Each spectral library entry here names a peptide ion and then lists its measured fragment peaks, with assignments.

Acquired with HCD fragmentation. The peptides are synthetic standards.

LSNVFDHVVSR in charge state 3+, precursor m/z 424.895
110.072  24 H immonium
112.087  3 R-NH3 immonium
115.050  6
120.081  24 F immonium
125.108  6
127.087  4
141.102  6
155.118  6
157.061  11
158.093  5 y1-NH3
167.045  4
169.097  9
173.129  25 a2
174.087  6 internal-SN-CO
175.119  24 y1
184.072  4 internal-SN-H2O
185.056  11
186.124  41 internal-NV-CO
201.123  10 b2
202.082  88 internal-SN
209.140  10 internal-HV-CO
214.119  8 internal-NV
219.149  6
225.099  5 internal-DH-CO
237.135  13 internal-HV
245.124  10 y2-NH3
253.093  18 internal-DH
256.129  10
262.151  17 y2
283.141  3 internal-SNV-H2O
299.177  32 y5 2+
301.151  11 internal-SNV
318.192  3
336.203  4 internal-HVV
339.172  4
347.686  5 y6-H2O 2+
352.162  13 internal-DHV
356.690  14 y6 2+
361.220  48 y3
382.151  8
390.712  3
400.162  22 internal-FDH
403.196  3
421.219  7 y7-H2O 2+
430.224  14 y7 2+
435.217  7
451.231  4 internal-DHVV
460.288  55 y4
470.272  3
471.234  6
479.760  5 y8 2+
481.219  3
499.230  14 internal-VFDH
579.334  3 y5-H2O
580.320  7 y5-NH3
597.347  100 y5
694.362  4 y6-H2O
695.350  5 y6-NH3
712.374  48 y6
722.356  3
841.430  5 y7-H2O
859.442  53 y7
869.426  15
958.511  9 y8
Assignment confidence: firm, 99%

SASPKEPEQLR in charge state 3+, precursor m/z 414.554
110.071  2
115.087  2
129.102  38
131.082  78 a2
136.076  2
139.087  2
147.113  2
157.097  12 internal-SP-CO
158.091  3 y1-NH3
159.076  40 b2
167.082  2 internal-SP-H2O
175.119  15 y1
185.092  7 internal-SP
195.112  2
199.107  2 internal-EP-CO
201.086  3
209.092  2 internal-EP-H2O
213.124  2
226.155  26 internal-PK
227.103  3 internal-EP
240.134  8 internal-KE-H2O
246.109  5 b3
258.145  4 internal-KE
286.139  5
288.203  9 y2
295.176  7 internal-SPK-H2O
313.188  8 internal-SPK
321.174  2
321.682  8 y5 2+
326.850  2
327.178  2
332.854  4 y8 3+
337.187  3 internal-PKE-H2O
355.161  2 internal-PEQ
355.200  17 internal-PKE
398.250  2 y3-H2O
399.235  5 y3-NH3
406.208  2
416.262  25 y3
424.219  6
432.242  3
441.740  2 y7-NH3 2+
442.230  14 internal-SPKE
450.250  13 y7 2+
468.245  2 internal-PEQL
489.773  4 y8-H2O 2+
498.777  19 y8 2+
510.267  2
527.295  7 y4-H2O
528.291  3
533.294  3
533.787  2
542.292  12 y9 2+
545.305  10 y4
568.806  2 y10-H2O 2+
582.288  3 b6-H2O
600.302  3 b6
606.335  3
624.345  2 y5-H2O
625.332  5 y5-NH3
642.357  100 y5
753.389  12 y6-H2O
771.399  37 y6
899.494  16 y7
Assignment confidence: firm, 99%

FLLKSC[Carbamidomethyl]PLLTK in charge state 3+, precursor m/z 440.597
120.081  100 F immonium
129.102  56 y1-H2O
130.087  4 y1-NH3
147.113  11 y1
183.149  2 internal-PL-CO
197.164  2
199.181  8 internal-LL-CO
201.124  1
211.144  3 internal-PL
215.139  2 internal-LT
225.159  2
227.175  4 internal-LL
230.150  3 y2-H2O
233.165  68 a2
242.186  14 internal-LK
248.070  2 internal-SC[Carbamidomethyl]
248.160  14 y2
261.160  17 b2
286.194  7 y5 2+
323.098  1
324.228  3 internal-PLL
329.218  3 internal-LKS
340.125  4
343.233  1 y3-H2O
346.245  1 a3
348.226  1
361.204  2
361.247  11 y3
375.205  1 b6 2+
378.226  1
404.160  2
425.278  2 internal-PLLT
442.303  2 internal-LLKS
458.207  2 internal-SC[Carbamidomethyl]PL
461.252  4
464.764  2 y8-H2O 2+
465.262  5 y8-NH3 2+
466.272  2
473.773  38 y8 2+
489.248  2 internal-LKSC[Carbamidomethyl]
512.796  2
521.310  9 y9-H2O 2+
530.315  85 y9 2+
553.279  1
553.373  1 y5-H2O
571.290  3
571.380  22 y5
574.333  1
577.847  2 y10-H2O 2+
586.300  2
586.857  36 y10 2+
602.330  2
651.348  1
671.389  1
699.384  4
731.409  8 y6
749.400  5 b6
800.433  5 y7-H2O
812.467  4
818.444  58 y7
913.517  2
925.555  1
946.539  10 y8
959.533  2 b8
Assignment confidence: firm, 99%

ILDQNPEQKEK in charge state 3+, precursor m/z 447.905
129.066  7
129.102  38 y1-H2O
130.087  17 y1-NH3
133.061  48
147.113  20 y1
181.061  10
183.113  12
198.088  10
199.108  13 internal-PE-CO
199.181  76 a2
201.124  15 internal-LD-CO
209.056  9
216.098  6 internal-DQ-CO
225.098  8
226.082  28
227.066  24
227.103  22 internal-PE
227.175  17 b2
229.118  17 internal-LD
239.151  19
240.134  34
243.109  16 internal-QN
244.093  70 internal-DQ
246.145  5
257.161  10 internal-QK
258.145  22 y2-H2O
276.156  17 y2
281.086  7
323.098  7
341.109  15
351.167  6
355.161  40 internal-PEQ
357.177  13 internal-LDQ
358.136  13 internal-DQN
368.193  6 internal-EQK-H2O
369.176  6
370.700  6 y6-H2O 2+
379.706  29 y6 2+
386.203  8 internal-EQK
404.252  27 y3
452.176  6
469.203  7 internal-QNPE
471.217  6 internal-LDQN
483.255  23 internal-PEQK
483.735  5
491.752  9 y8-H2O 2+
492.246  18 y8-NH3 2+
514.299  15 y4-H2O
515.287  21 y4-NH3
532.310  26 y4
558.270  8 y9 2+
594.289  16
595.283  7
612.299  20 internal-PEQKE
630.310  6
643.343  10 y5-H2O
661.352  17 y5
722.386  5
740.394  9 y6-H2O
741.387  7
758.405  100 y6
855.420  12 y7-NH3
872.448  24 y7
983.479  7 y8-NH3
Assignment confidence: firm, 99%

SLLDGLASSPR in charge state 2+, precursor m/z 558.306
143.118  1 internal-GL-CO
171.113  1 internal-GL
173.129  100 a2
175.119  2 y1
183.113  2 b2-H2O
199.181  2 internal-LL-CO
201.123  78 b2
227.176  2 internal-LL
229.118  8 internal-LD
241.191  1
255.145  7 y2-NH3
258.145  1
269.186  5
272.172  7 y2
286.140  12 internal-LDG
296.197  2 b3-H2O
314.208  7 b3
342.175  1 y3-NH3
342.206  1
353.219  7
354.205  1
355.162  5
357.177  3 internal-DGLA
359.204  10 y3
371.229  5
373.172  3
382.270  1
383.229  1
399.225  2 internal-LLDG
411.225  2 b4-H2O
423.224  1
429.236  4 b4
440.249  2
441.237  1
446.236  32 y4
449.242  1 y9-H2O 2+
458.255  3
468.245  7 b5-H2O
486.257  3 b5
497.297  1
499.263  1 y5-H2O
500.252  1
517.273  74 y5
539.281  1
549.302  1 prec-H2O 2+
553.336  1
571.346  2 a6
581.330  2 b6-H2O
599.341  1 b6
630.358  14 y6
687.379  68 y7
784.395  4 y8-H2O
785.389  2
802.406  90 y8
897.479  6 y9-H2O
915.490  55 y9
Assignment confidence: firm, 99%